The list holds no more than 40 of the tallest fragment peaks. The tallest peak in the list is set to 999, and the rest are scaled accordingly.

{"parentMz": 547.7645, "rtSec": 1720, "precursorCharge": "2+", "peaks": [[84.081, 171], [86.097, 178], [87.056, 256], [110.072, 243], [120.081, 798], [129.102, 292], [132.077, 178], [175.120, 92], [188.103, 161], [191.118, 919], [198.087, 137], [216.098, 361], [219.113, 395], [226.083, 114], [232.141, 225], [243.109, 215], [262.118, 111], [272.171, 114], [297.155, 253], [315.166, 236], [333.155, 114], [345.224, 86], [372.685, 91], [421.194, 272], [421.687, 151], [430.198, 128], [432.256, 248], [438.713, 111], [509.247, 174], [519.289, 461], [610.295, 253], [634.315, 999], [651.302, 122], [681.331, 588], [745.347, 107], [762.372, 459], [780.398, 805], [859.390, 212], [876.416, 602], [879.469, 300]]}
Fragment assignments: 86.097: immonium L/I; 87.056: immonium N; 120.081: immonium F; 175.120: y(1); 191.118: a(2); 219.113: b(2); 232.141: y(2); 243.109: internal NQ; 262.118: internal FN; 333.155: b(3); 345.224: y(3); 372.685: y(7)-H2O^2; 430.198: y(8)-NH3^2; 432.256: y(4); 438.713: y(8)^2; 519.289: y(5); 634.315: y(6); 745.347: y(7)-NH3; 762.372: y(7); 859.390: y(8)-NH3; 876.416: y(8)
Proposed peptide: AFNQN(deam)SSLGR
Confidence in the match: very high, 99%
PTMs: deamidation on N5
Monoisotopic mass: 1093.5152 Da
Matched intensity: 58%
Backbone bonds with an ion: 8 of 9
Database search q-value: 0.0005
From protein: Zinc finger protein 8 (ZNF8, P17098)
Location: 349-358
Order taken from the database: A1-F2

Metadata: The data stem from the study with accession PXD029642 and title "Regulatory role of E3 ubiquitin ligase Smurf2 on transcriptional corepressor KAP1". Species: Homo sapiens. The sample: strain: HEK293T; material: cells; genotype: FLAG-KAP1 overexpression. Proteins were cut into peptides with trypsin. The instrument was Q Exactive, and the fragmentation method was HCD.